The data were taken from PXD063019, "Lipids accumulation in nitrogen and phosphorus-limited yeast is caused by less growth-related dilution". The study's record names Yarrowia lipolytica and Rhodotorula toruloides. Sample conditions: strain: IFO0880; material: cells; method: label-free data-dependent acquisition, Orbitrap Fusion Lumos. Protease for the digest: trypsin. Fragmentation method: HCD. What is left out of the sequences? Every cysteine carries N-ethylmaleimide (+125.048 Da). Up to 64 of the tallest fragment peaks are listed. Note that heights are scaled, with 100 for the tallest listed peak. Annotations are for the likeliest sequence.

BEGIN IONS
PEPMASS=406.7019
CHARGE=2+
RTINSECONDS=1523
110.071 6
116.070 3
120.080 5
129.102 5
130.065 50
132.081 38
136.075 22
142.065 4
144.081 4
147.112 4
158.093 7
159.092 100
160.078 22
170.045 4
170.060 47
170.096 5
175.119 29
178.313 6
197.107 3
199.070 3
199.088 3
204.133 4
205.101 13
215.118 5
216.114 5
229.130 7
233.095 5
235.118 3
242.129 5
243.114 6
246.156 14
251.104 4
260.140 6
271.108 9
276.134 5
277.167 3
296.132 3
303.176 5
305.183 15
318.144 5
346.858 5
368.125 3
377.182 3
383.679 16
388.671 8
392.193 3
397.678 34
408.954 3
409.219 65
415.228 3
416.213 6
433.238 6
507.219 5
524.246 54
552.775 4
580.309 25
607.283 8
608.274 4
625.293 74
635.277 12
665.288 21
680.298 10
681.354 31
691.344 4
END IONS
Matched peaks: 120.080 is imm(F); 129.102 is y1-H2O; 147.112 is y1; 204.133 is y2; 205.101 is a2; 233.095 is b2; 305.183 is y3; 415.228 is y4-H2O; 416.213 is y4-NH3; 433.238 is y4; 580.309 is y5; 681.354 is y6
Proposed sequence: MTFQTGK
Posterior probability: 90%
Mods: none
Calculated monoisotopic mass: 811.3898 Da
Explained intensity: 14%
Backbone bonds with an ion: 6 of 6
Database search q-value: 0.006
Precursor neutral mass: 811.389 Da